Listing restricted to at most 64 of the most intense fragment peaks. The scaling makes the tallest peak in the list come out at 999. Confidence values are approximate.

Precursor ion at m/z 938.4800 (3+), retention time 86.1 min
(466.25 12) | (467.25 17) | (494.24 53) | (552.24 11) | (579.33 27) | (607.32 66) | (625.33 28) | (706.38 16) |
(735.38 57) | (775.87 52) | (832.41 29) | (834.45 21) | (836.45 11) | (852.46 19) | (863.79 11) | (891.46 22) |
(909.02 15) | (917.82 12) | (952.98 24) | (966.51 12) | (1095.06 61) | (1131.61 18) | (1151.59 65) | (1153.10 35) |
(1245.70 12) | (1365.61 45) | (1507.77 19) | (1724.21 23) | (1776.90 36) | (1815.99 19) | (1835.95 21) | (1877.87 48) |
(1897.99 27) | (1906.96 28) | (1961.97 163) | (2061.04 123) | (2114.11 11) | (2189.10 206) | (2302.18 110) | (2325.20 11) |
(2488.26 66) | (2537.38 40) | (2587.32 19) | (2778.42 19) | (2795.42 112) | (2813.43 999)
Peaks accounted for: 2813.43 (parent), 2189.10 (y20), 1961.97 (y18), 2061.04 (y19), 2302.18 (y21), 607.32 (b5-H2O), 2488.26 (y22), 1151.59 (y21 2+), 1095.06 (y20 2+), 735.38 (b6-H2O), 494.24 (b4-H2O), 775.87 (y13 2+), 1365.61 (y11), 1776.90 (y15), 832.41 (y14 2+), 625.33 (b5), 1897.99 (y18-CH4SO), 952.98 (y17 2+), 891.46 (b8-H2O), 834.45 (b7-H2O), 852.46 (b7), 2587.32 (y23), 1131.61 (b21 2+), 966.51 (b9), 1245.70 (b12-H2O), 552.24 (y4)
Sequence: EPVWIQVGGALLGKPVSC[+57.0215]QLETEM[+15.9949]R
Reliability: firm, 99%
Runners-up: -
Chemical formula: C123H201N33O38S2 | Calculated mass: 2812.4252 Da | Precursor error: -2.5 ppm | Share of listed intensity explained: 82% | Neutral mass: 2812.418 Da | Order not fixed by the main ion series: E1-P2, G13-K14, P15-E21, T22-R25

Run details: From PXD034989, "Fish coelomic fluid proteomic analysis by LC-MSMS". Digestion: trypsin. Which instrument? timsTOF Pro.